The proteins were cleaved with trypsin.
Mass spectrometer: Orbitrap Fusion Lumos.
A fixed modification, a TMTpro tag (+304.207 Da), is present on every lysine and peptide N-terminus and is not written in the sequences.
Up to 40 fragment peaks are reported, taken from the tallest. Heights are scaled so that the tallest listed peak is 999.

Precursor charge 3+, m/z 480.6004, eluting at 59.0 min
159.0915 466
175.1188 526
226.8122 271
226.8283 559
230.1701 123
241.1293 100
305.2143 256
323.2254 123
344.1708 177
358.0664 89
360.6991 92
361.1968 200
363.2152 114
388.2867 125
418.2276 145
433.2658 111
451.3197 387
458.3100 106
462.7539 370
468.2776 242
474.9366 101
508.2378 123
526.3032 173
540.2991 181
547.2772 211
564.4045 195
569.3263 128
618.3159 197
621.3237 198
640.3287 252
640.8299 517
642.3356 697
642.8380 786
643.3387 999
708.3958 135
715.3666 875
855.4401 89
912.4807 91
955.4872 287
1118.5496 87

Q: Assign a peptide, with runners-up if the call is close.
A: YTRPAWWR, firm, 99%

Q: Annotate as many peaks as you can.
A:
ion	m/z
y1	175.1188
y2	361.1968
y3	547.2772
y4	618.3159
y5	715.3666
b1	468.2776
b2	569.3263
b3 2+	363.2152
b6 2+	540.2991
y2-NH3	344.1708
y7-NH3	955.4872
b3-NH3	708.3958
W immonium	159.0915
tag ion	305.2143

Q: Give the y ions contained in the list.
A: y1, y2, y3, y4 and y5.

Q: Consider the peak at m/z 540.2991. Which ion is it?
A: The m/z 540.2991 peak is b6 2+, meaning the first 6 residues (YTRPAW), charge 2+.

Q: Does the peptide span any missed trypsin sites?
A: None present.

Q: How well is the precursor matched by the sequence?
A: Calculated m/z 480.6004 implies an error of -0.1 ppm.